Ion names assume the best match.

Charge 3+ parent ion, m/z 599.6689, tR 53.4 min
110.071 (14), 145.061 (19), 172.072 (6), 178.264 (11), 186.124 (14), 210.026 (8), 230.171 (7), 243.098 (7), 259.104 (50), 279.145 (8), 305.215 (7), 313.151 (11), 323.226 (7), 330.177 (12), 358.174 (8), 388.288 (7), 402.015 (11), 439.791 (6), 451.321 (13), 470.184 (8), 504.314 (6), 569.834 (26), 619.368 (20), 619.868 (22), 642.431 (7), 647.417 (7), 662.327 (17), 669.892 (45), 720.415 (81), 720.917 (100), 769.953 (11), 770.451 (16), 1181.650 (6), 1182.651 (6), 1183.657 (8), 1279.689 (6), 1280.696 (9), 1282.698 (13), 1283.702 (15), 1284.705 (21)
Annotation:
mz,ion
451.321,y1 +K[TMTpro]
439.791,y5^2
504.314,y6^2 +E
569.834,y7^2 +M
619.368,y8^2 +V
669.892,y9^2 +T
720.415,y10^2 +T
769.953,y11^2 +V
145.061,b2 +SG
259.104,b3 +N
358.174,b4 +V
647.417,y3-NH3
330.177,a4
172.072,int GN
305.215,cleaved tag
619.868,y8^2 13C
720.917,y10^2 13C
770.451,y11^2 13C
Peptide: SGNVTTVMETIGRK[TMTpro]
Certainty: 0.99
Mods: a TMTpro tag on K14
Formula: C69[13C]7H134N20[15N]2O25S
Precursor mass error: +3.4 ppm
Matched intensity: 67%
Bonds covered: 9 of 13
Protein match: Complex I assembly factor ACAD9, mitochondrial (Acad9, Q8JZN5)
Organism: Mus musculus
Order not fixed by the main ion series: S1-G2, T10-R13

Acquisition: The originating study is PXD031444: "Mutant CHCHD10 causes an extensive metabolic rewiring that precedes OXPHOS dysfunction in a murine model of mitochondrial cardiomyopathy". Organism(s): Mus musculus. Experimental condition: material: heart. Digestion protease: trypsin. Measured on Orbitrap Fusion Lumos (HCD).